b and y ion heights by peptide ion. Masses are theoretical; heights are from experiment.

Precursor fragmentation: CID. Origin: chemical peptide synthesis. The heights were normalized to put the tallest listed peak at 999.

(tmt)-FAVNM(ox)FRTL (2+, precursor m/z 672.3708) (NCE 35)
<peaks>
233.150[85] y2;
377.239[574] b1;
389.251[106] y3;
399.202[42] y6++;
448.276[553] b2;
484.255[21] y8++;
536.319[255] y4;
547.344[638] b3;
556.300[999] b7++;
606.823[765] b8++;
661.387[340] b4;
683.354[64] y5;
797.397[383] y6;
808.422[425] b5;
896.466[340] y7;
955.491[213] b6;
967.503[765] y8
</peaks>

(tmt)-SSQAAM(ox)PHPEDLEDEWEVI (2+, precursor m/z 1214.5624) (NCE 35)
<peaks>
532.293[45] b3;
603.330[34] b4;
674.367[114] b5;
675.335[11] y5;
698.822[45] b11++;
755.364[68] b12++;
755.838[23] y12++;
819.885[34] b13++;
821.402[114] b6;
877.399[329] b14++;
919.404[11] y7;
941.920[125] b15++;
948.920[23] y16++;
1012.949[23] y17++;
1034.960[102] b16++;
1055.514[170] b8;
1056.465[136] y18++;
1099.481[897] b17++;
1147.515[57] y9;
1149.015[999] b18++;
1152.567[45] b9;
1281.609[23] b10;
1373.611[125] y11;
1396.636[57] b11;
1510.670[45] y12;
1607.722[148] y13;
1638.763[11] b13;
1753.790[45] b14;
1754.758[23] y14;
1896.832[23] y16
</peaks>

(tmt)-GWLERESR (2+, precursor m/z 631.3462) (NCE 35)
<peaks>
262.151[739] y2;
287.192[40] b1;
391.194[170] y3;
436.253[100] b5++;
473.271[70] b2;
488.254[70] y7++;
500.774[90] b6++;
544.290[250] b7++;
547.295[400] y4;
586.355[120] b3;
715.398[539] b4;
789.421[40] y6;
871.499[140] b5;
975.501[50] y7;
1000.541[999] b6;
1087.573[170] b7
</peaks>

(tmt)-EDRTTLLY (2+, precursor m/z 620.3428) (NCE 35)
<peaks>
182.081[30] y1;
295.165[70] y2;
359.213[50] b1;
366.198[10] b4++;
408.249[20] y3;
416.722[90] b5++;
473.264[230] b6++;
474.240[310] b2;
529.806[999] b7++;
610.345[10] y5;
731.389[10] b4;
766.446[130] y6;
832.436[40] b5;
881.473[50] y7;
945.520[40] b6;
1058.604[30] b7
</peaks>

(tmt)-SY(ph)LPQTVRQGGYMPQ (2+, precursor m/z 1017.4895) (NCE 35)
<peaks>
317.202[10] b1;
375.170[10] y3;
560.232[40] b2;
627.826[50] b8++;
673.316[190] b3;
691.855[40] b9++;
720.366[30] b10++;
748.877[30] b11++;
770.369[20] b4;
830.408[330] b12++;
859.392[20] y14++;
895.929[999] b13++;
898.427[150] b5;
936.436[160] y8;
944.455[60] b14++;
999.475[400] b6;
1035.504[60] y9;
1098.543[30] b7;
1136.552[120] y10;
1254.645[40] b8;
1361.663[280] y12;
1382.703[20] b9;
1474.747[30] y13;
1659.809[20] b12;
1790.850[40] b13
</peaks>

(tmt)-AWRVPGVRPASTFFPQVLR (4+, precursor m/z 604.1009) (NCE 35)
<peaks>
175.119[71] y1;
288.203[95] y2;
301.207[95] b1;
306.695[309] y5++;
322.198[595] b3++;
371.732[119] b4++;
380.229[48] y6++;
384.572[119] b8+++;
387.271[119] y3;
416.922[48] b9+++;
440.601[95] b10+++;
448.769[95] b6++;
453.763[24] y7++;
469.612[166] b11+++;
473.602[119] y12+++;
487.287[143] b2;
498.303[190] b7++;
503.295[190] b12+++;
504.287[143] y8++;
506.624[119] y13+++;
515.330[238] y4;
525.632[119] y14+++;
547.803[214] y9++;
552.318[761] b13+++;
576.354[571] b8++;
583.322[452] y10++;
591.005[523] y16+++;
612.383[951] y5;
624.880[238] b9++;
631.848[95] y11++;
633.691[119] b15+++;
643.039[95] y17+++;
643.388[48] b3;
660.399[71] b10++;
676.377[999] b16+++;
703.915[71] b11++;
705.065[166] y18+++;
709.899[833] y12++;
742.456[48] b4;
747.095[476] b18+++;
754.438[285] b12++;
759.451[166] y6;
787.944[95] y14++;
827.973[619] b13++;
836.470[928] y15++;
886.004[404] y16++;
901.507[190] b14++;
906.520[119] y7;
964.055[48] y17++;
995.599[24] b7;
1007.567[48] y8;
1014.062[333] b16++;
1063.597[119] b17++;
1094.599[24] y9;
1262.689[48] y11
</peaks>

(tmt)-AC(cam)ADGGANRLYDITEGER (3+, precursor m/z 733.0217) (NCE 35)
<peaks>
301.207[30] b1;
361.183[80] y3;
461.238[30] b2;
490.226[30] y4;
532.275[30] b3;
548.269[20] y9++;
551.767[50] b9++;
591.273[60] y5;
608.309[30] b10++;
626.320[30] y10++;
647.302[589] b4;
683.341[70] y11++;
689.840[90] b11++;
704.323[539] b5;
718.860[110] y12++;
747.371[709] y13++;
761.345[40] b6;
775.882[999] y14++;
803.896[60] b13++;
819.384[60] y7;
832.382[70] b7;
833.395[40] y15++;
854.420[40] b14++;
868.914[30] y16++;
918.941[230] b15++;
946.425[30] b8;
947.452[70] b16++;
948.929[60] y17++;
982.448[70] y8;
1011.973[270] b17++;
1095.532[50] y9
</peaks>

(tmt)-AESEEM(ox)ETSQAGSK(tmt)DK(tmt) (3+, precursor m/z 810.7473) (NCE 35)
<peaks>
376.276[749] y1;
690.398[250] y9++;
775.367[500] b5;
992.614[250] y5;
1027.983[999] b15++
</peaks>

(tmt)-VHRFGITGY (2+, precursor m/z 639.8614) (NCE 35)
<peaks>
182.081[20] y1;
239.103[30] y2;
329.239[270] b1;
340.150[70] y3;
385.237[40] b4++;
407.216[30] y7++;
413.748[200] b5++;
453.234[20] y4;
466.298[140] b2;
470.290[230] b6++;
475.746[150] y8++;
510.256[20] y5;
520.814[260] b7++;
549.325[999] b8++;
622.399[639] b3;
657.324[40] y6;
769.467[20] b4;
813.425[140] y7;
826.489[20] b5;
939.573[50] b6;
950.484[549] y8;
1097.642[20] b8
</peaks>

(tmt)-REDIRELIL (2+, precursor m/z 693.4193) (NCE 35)
<peaks>
386.271[60] b1;
450.267[40] b5++;
500.787[10] y8++;
514.788[70] b6++;
515.314[100] b2;
571.330[300] b7++;
627.872[270] b8++;
630.341[899] b3;
643.414[90] y5;
743.425[10] b4;
756.498[999] y6;
871.525[50] y7;
1000.567[40] y8
</peaks>

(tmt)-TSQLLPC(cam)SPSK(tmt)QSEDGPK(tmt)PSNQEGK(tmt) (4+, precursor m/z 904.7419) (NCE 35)
<peaks>
331.218[10] b1;
376.276[10] y1;
418.250[10] b2;
433.297[40] y2;
494.767[10] y7++;
546.308[60] b3;
562.340[20] y3;
659.393[120] b4;
673.396[30] y8++;
690.398[20] y4;
721.922[30] y9++;
750.433[999] y10++;
772.477[220] b5;
804.441[20] y5;
807.946[40] y11++;
829.471[40] b11++;
834.125[80] y17+++;
863.136[20] y18+++;
869.529[30] b6;
872.468[50] y12++;
876.814[70] b18+++;
891.473[10] y6;
893.500[20] b12++;
915.984[20] y13++;
937.016[20] b13++;
938.175[20] b20+++;
948.830[320] y20+++;
976.190[30] b21+++;
986.525[70] y21+++;
988.526[140] y7;
1001.538[60] b14++;
1018.876[20] b22+++;
1024.220[40] y22+++;
1029.560[10] b7;
1059.051[689] b15++;
1061.890[60] b23+++;
1066.906[10] y23+++;
1080.897[10] b24+++;
1087.562[30] b16++;
1095.917[50] y24+++;
1116.592[20] b8;
1250.684[30] y17++;
1300.677[10] b10;
1314.717[20] b18++;
1345.784[160] y8;
1422.742[80] y20++;
1499.858[30] y10
</peaks>

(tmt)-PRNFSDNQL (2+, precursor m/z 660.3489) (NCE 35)
<peaks>
372.721[10] b4++;
374.203[10] y3;
416.237[20] b5++;
473.751[999] b6++;
483.324[20] b2;
530.772[80] b7++;
594.802[749] b8++;
597.367[20] b3;
744.435[20] b4;
831.467[10] b5;
946.494[100] b6;
1060.537[50] b7
</peaks>

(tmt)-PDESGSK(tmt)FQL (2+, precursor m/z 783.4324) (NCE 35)
<peaks>
442.250[629] b2;
571.292[210] b3;
580.322[250] b7++;
653.856[360] b8++;
658.325[60] b4;
715.346[40] b5;
717.885[999] b9++;
764.487[60] y4;
802.378[30] b6;
851.519[50] y5;
908.540[100] y6;
995.572[260] y7;
1124.615[539] y8;
1159.636[10] b7;
1239.642[30] y9;
1306.704[20] b8
</peaks>